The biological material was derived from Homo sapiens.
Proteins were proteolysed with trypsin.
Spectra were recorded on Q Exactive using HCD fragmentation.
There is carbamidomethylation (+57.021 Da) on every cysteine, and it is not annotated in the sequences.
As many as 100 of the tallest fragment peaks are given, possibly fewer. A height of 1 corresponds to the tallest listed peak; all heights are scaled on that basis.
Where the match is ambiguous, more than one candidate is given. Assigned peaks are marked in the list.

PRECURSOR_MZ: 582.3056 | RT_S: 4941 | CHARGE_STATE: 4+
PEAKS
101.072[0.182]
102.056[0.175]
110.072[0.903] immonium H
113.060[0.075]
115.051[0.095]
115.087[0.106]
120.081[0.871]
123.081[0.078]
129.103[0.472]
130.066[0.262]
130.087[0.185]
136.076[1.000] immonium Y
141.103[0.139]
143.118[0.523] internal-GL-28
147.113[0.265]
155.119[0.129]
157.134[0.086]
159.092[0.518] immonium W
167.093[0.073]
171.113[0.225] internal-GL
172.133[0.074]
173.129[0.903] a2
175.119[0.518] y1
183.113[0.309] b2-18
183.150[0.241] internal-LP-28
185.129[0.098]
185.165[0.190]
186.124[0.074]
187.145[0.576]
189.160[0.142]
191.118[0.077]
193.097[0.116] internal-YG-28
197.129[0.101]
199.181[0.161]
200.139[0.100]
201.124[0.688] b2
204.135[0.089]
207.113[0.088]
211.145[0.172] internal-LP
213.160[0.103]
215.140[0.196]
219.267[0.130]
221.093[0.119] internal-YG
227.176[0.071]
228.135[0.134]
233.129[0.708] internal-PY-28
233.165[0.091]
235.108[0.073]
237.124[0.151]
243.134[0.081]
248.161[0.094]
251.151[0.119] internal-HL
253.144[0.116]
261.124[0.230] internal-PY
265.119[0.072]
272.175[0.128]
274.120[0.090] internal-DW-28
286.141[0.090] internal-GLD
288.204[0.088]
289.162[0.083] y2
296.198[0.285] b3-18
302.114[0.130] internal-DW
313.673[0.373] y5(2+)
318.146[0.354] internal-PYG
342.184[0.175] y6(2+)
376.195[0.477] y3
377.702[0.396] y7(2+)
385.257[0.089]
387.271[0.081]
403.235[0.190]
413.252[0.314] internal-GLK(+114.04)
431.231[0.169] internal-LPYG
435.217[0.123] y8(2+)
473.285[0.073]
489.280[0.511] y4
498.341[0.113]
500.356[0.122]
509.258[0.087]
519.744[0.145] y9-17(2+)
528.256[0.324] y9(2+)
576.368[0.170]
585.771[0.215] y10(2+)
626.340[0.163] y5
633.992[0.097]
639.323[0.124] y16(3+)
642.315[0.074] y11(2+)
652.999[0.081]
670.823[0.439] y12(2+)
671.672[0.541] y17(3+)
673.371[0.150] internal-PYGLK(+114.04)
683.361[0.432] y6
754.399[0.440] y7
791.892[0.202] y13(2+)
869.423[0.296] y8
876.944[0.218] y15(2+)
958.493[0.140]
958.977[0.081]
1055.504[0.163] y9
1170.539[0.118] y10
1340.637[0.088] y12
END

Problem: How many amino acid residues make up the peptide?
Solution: 20 residues in total.

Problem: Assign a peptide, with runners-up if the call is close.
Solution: LSLPYGLK(+114.04)GLDWDAGHLSNR - 99%

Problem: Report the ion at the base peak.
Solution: The signal at m/z 136.076 is annotated immonium Y: the immonium ion of tyrosine.